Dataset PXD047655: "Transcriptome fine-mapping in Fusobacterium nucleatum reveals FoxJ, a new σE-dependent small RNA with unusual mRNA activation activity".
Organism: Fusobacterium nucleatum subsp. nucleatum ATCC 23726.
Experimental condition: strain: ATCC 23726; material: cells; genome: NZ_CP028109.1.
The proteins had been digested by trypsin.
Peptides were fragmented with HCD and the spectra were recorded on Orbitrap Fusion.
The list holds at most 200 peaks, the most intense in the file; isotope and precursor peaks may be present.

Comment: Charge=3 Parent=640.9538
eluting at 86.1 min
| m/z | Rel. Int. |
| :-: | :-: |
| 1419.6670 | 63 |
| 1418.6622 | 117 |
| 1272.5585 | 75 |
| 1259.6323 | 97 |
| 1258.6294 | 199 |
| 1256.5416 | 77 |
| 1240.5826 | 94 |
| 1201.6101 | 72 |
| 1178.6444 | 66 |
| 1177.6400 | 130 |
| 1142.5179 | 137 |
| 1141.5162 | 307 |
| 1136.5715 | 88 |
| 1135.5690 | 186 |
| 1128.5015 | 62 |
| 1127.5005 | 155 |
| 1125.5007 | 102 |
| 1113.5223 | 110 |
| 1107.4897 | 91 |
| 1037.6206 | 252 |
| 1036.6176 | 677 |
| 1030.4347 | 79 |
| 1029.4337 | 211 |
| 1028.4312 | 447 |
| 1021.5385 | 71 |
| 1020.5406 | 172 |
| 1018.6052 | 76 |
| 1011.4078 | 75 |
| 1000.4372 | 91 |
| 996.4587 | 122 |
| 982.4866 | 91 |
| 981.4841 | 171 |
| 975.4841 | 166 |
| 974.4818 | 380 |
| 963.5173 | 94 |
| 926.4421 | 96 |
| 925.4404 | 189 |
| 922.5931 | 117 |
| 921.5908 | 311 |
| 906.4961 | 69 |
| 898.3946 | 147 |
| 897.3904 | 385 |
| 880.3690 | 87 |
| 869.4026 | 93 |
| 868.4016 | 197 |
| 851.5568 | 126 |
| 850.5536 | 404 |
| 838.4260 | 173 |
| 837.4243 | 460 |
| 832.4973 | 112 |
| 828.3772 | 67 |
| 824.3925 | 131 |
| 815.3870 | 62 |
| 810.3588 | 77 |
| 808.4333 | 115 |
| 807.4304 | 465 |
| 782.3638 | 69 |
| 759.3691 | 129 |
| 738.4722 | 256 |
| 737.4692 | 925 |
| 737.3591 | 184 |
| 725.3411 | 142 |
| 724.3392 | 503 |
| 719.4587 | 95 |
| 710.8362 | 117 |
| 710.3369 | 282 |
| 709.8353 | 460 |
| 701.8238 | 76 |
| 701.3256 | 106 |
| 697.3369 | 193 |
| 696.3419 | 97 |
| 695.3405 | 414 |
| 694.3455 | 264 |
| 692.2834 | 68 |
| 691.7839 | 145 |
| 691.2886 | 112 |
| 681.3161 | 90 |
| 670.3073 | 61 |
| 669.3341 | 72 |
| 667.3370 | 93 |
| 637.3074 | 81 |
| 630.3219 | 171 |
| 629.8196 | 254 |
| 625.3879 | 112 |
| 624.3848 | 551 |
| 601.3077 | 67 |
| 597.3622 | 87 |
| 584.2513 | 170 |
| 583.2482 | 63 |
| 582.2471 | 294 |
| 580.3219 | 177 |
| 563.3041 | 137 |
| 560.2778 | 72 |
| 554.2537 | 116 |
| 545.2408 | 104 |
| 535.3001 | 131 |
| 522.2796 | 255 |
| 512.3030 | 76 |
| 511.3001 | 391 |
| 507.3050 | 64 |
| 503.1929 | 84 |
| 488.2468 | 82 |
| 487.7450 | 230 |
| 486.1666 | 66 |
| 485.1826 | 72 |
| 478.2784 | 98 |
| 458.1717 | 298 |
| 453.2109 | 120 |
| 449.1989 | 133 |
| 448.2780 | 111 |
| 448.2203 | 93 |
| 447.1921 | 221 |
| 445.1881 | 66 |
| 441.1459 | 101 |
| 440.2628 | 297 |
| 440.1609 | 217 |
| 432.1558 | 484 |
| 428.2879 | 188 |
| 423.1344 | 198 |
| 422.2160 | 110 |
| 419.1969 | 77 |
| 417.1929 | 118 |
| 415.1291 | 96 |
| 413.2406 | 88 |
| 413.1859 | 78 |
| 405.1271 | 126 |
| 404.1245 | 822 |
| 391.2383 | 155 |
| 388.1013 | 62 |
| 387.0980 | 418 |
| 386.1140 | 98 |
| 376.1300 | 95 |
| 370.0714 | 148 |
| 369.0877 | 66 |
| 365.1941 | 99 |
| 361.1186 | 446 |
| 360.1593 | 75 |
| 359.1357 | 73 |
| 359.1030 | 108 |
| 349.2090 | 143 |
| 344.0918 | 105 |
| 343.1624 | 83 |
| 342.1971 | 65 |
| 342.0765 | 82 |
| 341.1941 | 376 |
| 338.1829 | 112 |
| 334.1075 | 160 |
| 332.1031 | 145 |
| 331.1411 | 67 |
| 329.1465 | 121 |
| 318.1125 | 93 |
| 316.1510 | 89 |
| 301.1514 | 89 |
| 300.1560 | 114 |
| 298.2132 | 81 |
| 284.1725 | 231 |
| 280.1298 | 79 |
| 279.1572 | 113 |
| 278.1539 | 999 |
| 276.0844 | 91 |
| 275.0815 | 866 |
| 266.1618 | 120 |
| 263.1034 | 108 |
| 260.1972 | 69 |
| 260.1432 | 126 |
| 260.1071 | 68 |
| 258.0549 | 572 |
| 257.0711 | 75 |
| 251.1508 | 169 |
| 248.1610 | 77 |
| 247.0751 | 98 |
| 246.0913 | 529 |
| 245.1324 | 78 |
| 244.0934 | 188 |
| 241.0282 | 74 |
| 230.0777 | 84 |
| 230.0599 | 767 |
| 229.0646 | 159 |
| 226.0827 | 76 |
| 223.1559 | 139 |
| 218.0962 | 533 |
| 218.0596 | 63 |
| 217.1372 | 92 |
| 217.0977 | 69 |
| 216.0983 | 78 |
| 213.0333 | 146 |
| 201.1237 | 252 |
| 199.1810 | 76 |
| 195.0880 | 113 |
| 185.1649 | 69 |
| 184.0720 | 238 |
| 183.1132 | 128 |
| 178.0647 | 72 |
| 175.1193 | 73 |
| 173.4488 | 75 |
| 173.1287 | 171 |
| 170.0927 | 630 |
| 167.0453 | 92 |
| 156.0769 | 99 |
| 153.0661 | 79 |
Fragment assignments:
y2 +MK: 278.15
y3 +I: 391.24
y4 +M: 522.28
y5 +D: 637.31
y6 +S: 724.34
y7 +I: 837.42
y8 +H: 974.48
y8++: 487.75
y11 +GGL: 1201.61
y11++: 601.31
y12 +G: 1258.63
y12++: 629.82
y13 +C[Carbamidomethyl]: 1418.66
y13++: 709.84
y14++ +V: 759.37
b2 +C[Carbamidomethyl]N: 275.08
b3 +E: 404.12
b4 +V: 503.19
y2-H2O: 260.14
y13-NH3++: 701.33
b2-H2O: 257.07
b2-NH3: 258.05
b3-H2O: 386.11
b3-NH3: 387.10
b4-H2O: 485.18
b4-NH3: 486.17
b13-H2O++: 691.29
b13-NH3++: 691.78
a3: 376.13
internal ISD: 316.15
internal C[Carbamidomethyl]GGG: 332.10
internal SDM: 334.11
internal HIS: 338.18
internal NEV: 343.16
internal DMI: 360.16
internal GGLH: 365.19
internal ISDM: 447.19
internal HISD: 453.21
b2 M+1: 276.08
y2 M+1: 279.16
b3-NH3 M+1: 388.10
b3 M+1: 405.13
y8++ M+1: 488.25
y12++ M+1: 630.32
b13-NH3++ M+1: 692.28
y13-NH3++ M+1: 701.82
y13++ M+1: 710.34
y13++ M+2: 710.84
y6 M+1: 725.34
y7 M+1: 838.43
y8 M+1: 975.48
y12 M+1: 1259.63
y13 M+1: 1419.67
Candidates:
#1 C[Carbamidomethyl]NEVC[Carbamidomethyl]GGGLHISDMIMK (99%)
Modifications: carbamidomethylation on C1 and carbamidomethylation on C5 | Precursor error: +1.8 ppm | Explained intensity: 31% | Bonds covered: 12 of 16 | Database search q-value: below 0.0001 | From protein: Putative iron-sulfur cluster-binding protein (HMPREF0397_1653, D5REL8) | Protein's organism: Fusobacterium nucleatum | Measured neutral mass: 1919.840 Da | Stretches of unproven order: C1-N2, G7-L9, M16-K17
Probably co-isolated: NMDAIIIAVGHK (2+, m/z 641.35): b2 246.09, y2 284.17, y3 341.19, b3 361.12, b4 432.16, y4 440.26, y5 511.30, b5 545.24, y6 624.38, y7 737.47, y8 850.55, y9 921.59, y10 1036.62